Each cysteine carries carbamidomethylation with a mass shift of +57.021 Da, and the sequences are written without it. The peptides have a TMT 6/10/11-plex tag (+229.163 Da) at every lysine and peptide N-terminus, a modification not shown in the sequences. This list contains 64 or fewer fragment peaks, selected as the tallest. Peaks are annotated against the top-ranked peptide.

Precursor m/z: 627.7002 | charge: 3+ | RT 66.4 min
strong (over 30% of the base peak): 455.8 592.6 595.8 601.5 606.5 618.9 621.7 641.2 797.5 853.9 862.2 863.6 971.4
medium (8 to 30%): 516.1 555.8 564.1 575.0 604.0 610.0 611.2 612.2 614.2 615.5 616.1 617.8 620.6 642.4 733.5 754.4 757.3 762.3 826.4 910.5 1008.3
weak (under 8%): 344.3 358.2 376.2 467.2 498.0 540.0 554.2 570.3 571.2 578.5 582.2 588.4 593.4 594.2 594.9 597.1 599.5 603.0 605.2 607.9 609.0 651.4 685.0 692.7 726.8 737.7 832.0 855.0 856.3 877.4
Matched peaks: b1 = 358.2, y7²⁺ = 455.8, b3 = 516.1, b8²⁺ = 564.1, y10-H2O²⁺ = 617.8, b9²⁺ = 620.6, p-H2O³⁺ = 621.7, y5 = 641.2, y5 isotope = 642.4, y12²⁺ = 726.8, b11²⁺ = 733.5, y6 = 754.4, b5 = 757.3, y13²⁺ = 762.3, b12²⁺ = 797.5, b13²⁺ = 853.9, b6 = 856.3, y7 = 910.5, b7 = 971.4
Candidates:
#1 QASLQVDRLPQQIR, 0.99
Mods: only the fixed ones; Mass error: -0.4 ppm; Backbone bonds with an ion: 11 of 13; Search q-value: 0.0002; Species: Mus musculus; Observed mass: 1880.079 Da; Order not fixed by the main ion series: L4-Q5, P10-Q11

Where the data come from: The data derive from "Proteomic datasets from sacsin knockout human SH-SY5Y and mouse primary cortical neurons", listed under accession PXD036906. Organism of origin: Mus musculus. For digestion, trypsin was used. Peptide fragmentation: CID. Fragment m/z values are accurate only to about 0.5.